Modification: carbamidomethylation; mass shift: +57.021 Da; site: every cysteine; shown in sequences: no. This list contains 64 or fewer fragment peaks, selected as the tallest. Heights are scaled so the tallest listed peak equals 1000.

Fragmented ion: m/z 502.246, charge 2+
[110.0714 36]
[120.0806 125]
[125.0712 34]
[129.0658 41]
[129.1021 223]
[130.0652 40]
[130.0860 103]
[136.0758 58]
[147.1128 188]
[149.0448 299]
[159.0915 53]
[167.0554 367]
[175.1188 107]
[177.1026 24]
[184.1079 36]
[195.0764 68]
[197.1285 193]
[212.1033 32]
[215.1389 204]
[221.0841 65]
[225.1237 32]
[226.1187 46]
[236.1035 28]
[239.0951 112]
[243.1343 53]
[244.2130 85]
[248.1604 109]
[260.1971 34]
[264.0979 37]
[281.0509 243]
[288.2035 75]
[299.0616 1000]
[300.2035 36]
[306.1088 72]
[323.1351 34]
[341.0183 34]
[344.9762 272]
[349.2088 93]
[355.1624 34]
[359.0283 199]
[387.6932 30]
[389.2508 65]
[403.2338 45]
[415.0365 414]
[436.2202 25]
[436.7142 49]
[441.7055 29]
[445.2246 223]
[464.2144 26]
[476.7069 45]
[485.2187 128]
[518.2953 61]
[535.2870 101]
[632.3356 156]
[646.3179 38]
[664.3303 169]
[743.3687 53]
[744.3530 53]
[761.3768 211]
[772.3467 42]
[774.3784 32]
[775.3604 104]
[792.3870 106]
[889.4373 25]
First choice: NPQEWTTK (confidence 0.99)
Mods: none; Chemical formula: C44H66N12O15; Monoisotopic mass: 1002.4771 Da; Share of listed intensity explained: 26%; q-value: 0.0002; Measured neutral mass: 1002.477 Da
Annotated peaks: y1 at 147.11, y2 at 248.16, y3 at 349.21, y4 at 535.29, y5 at 664.33, y6 at 792.39, y7 at 889.44, y7 2+ at 445.22, b2 at 212.10, y1-H2O at 129.10, y1-NH3 at 130.09, y5-H2O at 646.32, y6-H2O at 774.38, y6-NH3 at 775.36, y6-H2O 2+ at 387.69, y7-H2O 2+ at 436.22, y7-NH3 2+ at 436.71, b2-NH3 at 195.08, b3-NH3 at 323.14, a2 at 184.11, PQE internal at 355.16, imm(W) at 159.09
Probable co-eluting peptide: EIENETIR, charge 2, m/z 502.26; its peaks: y1 at 175.12, b2 at 243.13, y2 at 288.20, y3 at 389.25, y4 at 518.30, y5 at 632.34, y6 at 761.38

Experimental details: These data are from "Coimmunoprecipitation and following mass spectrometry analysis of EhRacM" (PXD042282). Taxon: Entamoeba histolytica HM-1:IMSS. Protein digestion was performed with trypsin. Measurements were performed with Orbitrap Fusion Lumos as the instrument.